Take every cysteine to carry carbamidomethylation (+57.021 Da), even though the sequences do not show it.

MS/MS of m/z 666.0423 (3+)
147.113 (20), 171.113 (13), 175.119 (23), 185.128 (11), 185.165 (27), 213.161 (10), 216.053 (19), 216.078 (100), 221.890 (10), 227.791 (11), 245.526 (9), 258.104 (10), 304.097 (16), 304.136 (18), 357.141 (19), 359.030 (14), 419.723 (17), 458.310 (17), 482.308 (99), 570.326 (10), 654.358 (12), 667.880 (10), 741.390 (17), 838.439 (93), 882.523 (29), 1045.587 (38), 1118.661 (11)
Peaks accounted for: 175.119 [y1 +R], 482.308 [y4 +PLP], 654.358 [y6 +GD], 741.390 [y7 +S], 838.439 [y8 +P], 419.723 [y8++], 882.523 [b8], 1045.587 [b9 +Y], 185.128 [internal LA], 357.141 [internal PSGD]
Putative IDs:
  VKLEDLLAYLPSGDPLPR - highly likely
Molecular formula: C92H150N22O27; Precursor error: +0.5 ppm; Share of listed intensity explained: 53%; Backbone bonds with an ion: 7 of 17; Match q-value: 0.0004; Order taken from the database: V1-A8, G13-D14, P15-P17

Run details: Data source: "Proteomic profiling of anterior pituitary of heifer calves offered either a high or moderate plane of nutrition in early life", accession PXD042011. Organism of origin: Bos taurus. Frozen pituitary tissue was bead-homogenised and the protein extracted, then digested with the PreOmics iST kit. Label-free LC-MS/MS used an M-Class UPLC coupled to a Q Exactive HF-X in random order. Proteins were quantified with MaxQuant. The digesting enzyme was trypsin. Fragment ions were generated by HCD.